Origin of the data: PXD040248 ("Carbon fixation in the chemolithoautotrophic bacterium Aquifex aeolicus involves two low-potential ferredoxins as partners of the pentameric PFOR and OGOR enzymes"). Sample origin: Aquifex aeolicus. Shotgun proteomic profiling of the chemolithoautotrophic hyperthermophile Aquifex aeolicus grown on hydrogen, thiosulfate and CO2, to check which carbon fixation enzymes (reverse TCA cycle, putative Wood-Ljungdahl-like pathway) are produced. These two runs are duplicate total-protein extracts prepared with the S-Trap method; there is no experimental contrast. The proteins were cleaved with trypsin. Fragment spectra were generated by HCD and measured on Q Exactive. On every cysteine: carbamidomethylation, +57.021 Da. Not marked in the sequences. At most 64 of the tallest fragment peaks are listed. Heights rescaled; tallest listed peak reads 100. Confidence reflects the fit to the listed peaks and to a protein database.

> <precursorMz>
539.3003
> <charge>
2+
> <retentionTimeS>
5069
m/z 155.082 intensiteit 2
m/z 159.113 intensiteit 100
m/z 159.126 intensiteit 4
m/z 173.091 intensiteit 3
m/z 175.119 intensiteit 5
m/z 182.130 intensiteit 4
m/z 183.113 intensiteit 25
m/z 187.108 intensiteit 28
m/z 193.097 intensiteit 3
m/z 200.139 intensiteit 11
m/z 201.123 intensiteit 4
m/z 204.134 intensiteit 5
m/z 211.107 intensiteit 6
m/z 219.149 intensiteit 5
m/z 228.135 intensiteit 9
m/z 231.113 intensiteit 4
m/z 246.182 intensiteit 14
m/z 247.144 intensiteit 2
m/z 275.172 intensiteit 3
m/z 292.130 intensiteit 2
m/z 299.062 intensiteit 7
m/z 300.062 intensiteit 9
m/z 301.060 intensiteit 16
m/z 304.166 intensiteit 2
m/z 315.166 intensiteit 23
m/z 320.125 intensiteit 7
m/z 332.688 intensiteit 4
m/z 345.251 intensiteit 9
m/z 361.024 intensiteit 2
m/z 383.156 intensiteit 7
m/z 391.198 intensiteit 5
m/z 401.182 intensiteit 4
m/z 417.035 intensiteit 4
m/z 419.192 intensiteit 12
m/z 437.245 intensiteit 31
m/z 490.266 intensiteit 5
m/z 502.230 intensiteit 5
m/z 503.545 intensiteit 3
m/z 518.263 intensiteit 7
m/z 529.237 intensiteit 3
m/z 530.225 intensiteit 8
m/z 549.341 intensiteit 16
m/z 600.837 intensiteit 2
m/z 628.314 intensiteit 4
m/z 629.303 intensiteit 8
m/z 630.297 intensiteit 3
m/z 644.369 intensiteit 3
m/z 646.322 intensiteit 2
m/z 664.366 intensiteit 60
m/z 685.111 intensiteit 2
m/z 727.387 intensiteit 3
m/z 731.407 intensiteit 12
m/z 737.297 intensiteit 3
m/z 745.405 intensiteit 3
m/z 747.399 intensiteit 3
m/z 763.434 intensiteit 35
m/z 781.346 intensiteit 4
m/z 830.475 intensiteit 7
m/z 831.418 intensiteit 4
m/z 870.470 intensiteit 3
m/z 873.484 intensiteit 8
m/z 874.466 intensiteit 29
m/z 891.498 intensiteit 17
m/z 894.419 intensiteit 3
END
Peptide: SVQVN[Deamidated]GFVVK [99%]
Monoisotopic mass: 1076.5866 Da
Precursor mass error: -0.5 ppm
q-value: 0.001
Species: Aquifex aeolicus
Neutral mass: 1076.586 Da
Ion assignments:
a2 159.113
b2 187.108
int. VQ-CO 200.139
int. FV-CO 219.149
int. VQ 228.135
y2 246.182
int. FV 247.144
y5^2 275.172
int. GFV 304.166
b3 315.166
int. N[Deamidated]GF 320.125
y6^2 332.688
y3 345.251
int. VN[Deamidated]GF 419.192
y5 549.341
y6 664.366
y7 763.434
y8-NH3 874.466
y8 891.498